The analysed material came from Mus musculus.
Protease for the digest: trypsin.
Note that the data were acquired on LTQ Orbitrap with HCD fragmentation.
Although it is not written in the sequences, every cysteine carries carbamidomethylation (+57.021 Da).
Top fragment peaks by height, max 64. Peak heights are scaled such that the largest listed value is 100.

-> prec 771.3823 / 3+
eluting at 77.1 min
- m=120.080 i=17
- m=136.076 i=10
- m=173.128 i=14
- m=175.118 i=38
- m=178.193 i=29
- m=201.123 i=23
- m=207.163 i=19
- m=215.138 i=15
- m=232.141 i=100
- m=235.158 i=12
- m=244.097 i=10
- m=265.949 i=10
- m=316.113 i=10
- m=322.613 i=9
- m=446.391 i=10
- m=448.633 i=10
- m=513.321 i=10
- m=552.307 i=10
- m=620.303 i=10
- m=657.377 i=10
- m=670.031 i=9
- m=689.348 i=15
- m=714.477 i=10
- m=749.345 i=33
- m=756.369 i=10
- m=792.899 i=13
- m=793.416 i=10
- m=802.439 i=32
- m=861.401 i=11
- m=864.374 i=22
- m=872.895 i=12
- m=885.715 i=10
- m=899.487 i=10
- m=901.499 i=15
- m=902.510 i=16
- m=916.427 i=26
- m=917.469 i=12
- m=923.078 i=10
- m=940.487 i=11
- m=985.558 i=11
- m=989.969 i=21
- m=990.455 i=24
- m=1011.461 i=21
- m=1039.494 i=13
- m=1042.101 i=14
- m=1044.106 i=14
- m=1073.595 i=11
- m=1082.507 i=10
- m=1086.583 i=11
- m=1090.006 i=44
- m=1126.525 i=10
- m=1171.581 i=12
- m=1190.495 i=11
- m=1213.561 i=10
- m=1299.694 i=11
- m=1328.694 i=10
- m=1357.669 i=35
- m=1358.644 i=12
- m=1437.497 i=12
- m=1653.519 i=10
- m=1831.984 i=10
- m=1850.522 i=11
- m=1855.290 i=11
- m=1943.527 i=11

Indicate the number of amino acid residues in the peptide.
A total of 20 residues.

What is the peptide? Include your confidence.
(+32.06)-TTVFSCNLGEK(+32.06)FDETTADGR
Confidence: probable, 90%

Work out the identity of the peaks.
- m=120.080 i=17 F immonium
- m=136.076 i=10 unknown
- m=173.128 i=14 int. TV-CO
- m=175.118 i=38 y1
- m=178.193 i=29 unknown
- m=201.123 i=23 int. TV
- m=207.163 i=19 a2
- m=215.138 i=15 unknown
- m=232.141 i=100 y2
- m=235.158 i=12 b2
- m=244.097 i=10 unknown
- m=265.949 i=10 unknown
- m=316.113 i=10 unknown
- m=322.613 i=9 unknown
- m=446.391 i=10 unknown
- m=448.633 i=10 unknown
- m=513.321 i=10 unknown
- m=552.307 i=10 unknown
- m=620.303 i=10 y6
- m=657.377 i=10 unknown
- m=670.031 i=9 unknown
- m=689.348 i=15 unknown
- m=714.477 i=10 unknown
- m=749.345 i=33 y7
- m=756.369 i=10 unknown
- m=792.899 i=13 y14 2+
- m=793.416 i=10 unknown
- m=802.439 i=32 unknown
- m=861.401 i=11 unknown
- m=864.374 i=22 y8
- m=872.895 i=12 y15 2+
- m=885.715 i=10 unknown
- m=899.487 i=10 unknown
- m=901.499 i=15 unknown
- m=902.510 i=16 unknown
- m=916.427 i=26 y16 2+
- m=917.469 i=12 unknown
- m=923.078 i=10 unknown
- m=940.487 i=11 unknown
- m=985.558 i=11 unknown
- m=989.969 i=21 y17 2+
- m=990.455 i=24 unknown
- m=1011.461 i=21 unknown
- m=1039.494 i=13 y18 2+
- m=1042.101 i=14 unknown
- m=1044.106 i=14 unknown
- m=1073.595 i=11 unknown
- m=1082.507 i=10 unknown
- m=1086.583 i=11 unknown
- m=1090.006 i=44 y19 2+
- m=1126.525 i=10 unknown
- m=1171.581 i=12 y10
- m=1190.495 i=11 unknown
- m=1213.561 i=10 unknown
- m=1299.694 i=11 unknown
- m=1328.694 i=10 unknown
- m=1357.669 i=35 y12
- m=1358.644 i=12 unknown
- m=1437.497 i=12 unknown
- m=1653.519 i=10 unknown
- m=1831.984 i=10 unknown
- m=1850.522 i=11 unknown
- m=1855.290 i=11 unknown
- m=1943.527 i=11 unknown

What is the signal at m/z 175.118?
m/z 175.118 is assigned as y1, that is, the last residue (R), charge 1+.

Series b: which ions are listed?
b2.

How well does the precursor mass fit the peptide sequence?
Calculation gives m/z 771.3820, hence an error of +0.4 ppm.